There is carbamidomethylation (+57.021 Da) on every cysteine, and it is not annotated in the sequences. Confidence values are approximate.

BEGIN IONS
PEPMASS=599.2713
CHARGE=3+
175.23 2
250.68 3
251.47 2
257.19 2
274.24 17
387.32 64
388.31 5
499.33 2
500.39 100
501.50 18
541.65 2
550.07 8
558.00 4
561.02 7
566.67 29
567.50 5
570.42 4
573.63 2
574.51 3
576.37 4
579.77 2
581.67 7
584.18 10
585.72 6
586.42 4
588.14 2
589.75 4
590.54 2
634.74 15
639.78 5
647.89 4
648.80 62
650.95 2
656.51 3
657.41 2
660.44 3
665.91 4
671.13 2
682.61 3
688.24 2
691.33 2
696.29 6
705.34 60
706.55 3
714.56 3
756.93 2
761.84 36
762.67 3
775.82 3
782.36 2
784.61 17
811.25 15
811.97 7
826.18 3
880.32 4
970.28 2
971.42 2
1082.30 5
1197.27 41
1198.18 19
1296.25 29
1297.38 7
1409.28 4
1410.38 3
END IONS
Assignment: VEPEES[Phospho]ESDDVIIVR
Estimated confidence: very likely, 90%
Could also be: VEPEESES[Phospho]DDVIIVR - long shot, 10%
These differ only in where the modification sits.
PTMs: phosphorylation on S6; Molecular formula: C72H119N18O33P; Monoisotopic mass: 1794.7925 Da; Error: -0.2 ppm; Share of listed intensity explained: 81%; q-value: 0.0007; Residues whose order the peaks leave open: V1-E2, P3-E5, S6-E7, S8-D9
Assignments (top candidate):
250.68 y4(2+)
257.19 y2-NH3
274.24 y2
387.32 y3
388.31 y3 13C
500.39 y4
501.50 y4 13C
541.65 b9(2+)
550.07 b10-H3PO4(2+)
558.00 y10-H3PO4(2+)
566.67 p-H3PO4(3+)
584.18 b5
639.78 b11-H2O(2+)
648.80 b11(2+)
656.51 b12-H3PO4(2+)
705.34 b12(2+)
714.56 y6
761.84 b13(2+)
782.36 b7-H3PO4
784.61 y13(2+)
811.25 b14(2+)
880.32 b7
1082.30 b9
1197.27 b10
1198.18 b10 13C
1296.25 b11
1297.38 b11 13C

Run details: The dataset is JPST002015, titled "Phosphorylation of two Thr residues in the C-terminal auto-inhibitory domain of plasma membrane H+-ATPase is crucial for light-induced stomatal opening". Species: Arabidopsis thaliana. Experimental condition: material: guard cell protoplasts; extract: phosphopeptides (HAMMOC enrichment). Enzymatic digestion was performed using trypsin. Instrument | LTQ Orbitrap. Fragment masses are of low resolution, good to about 0.5 m/z.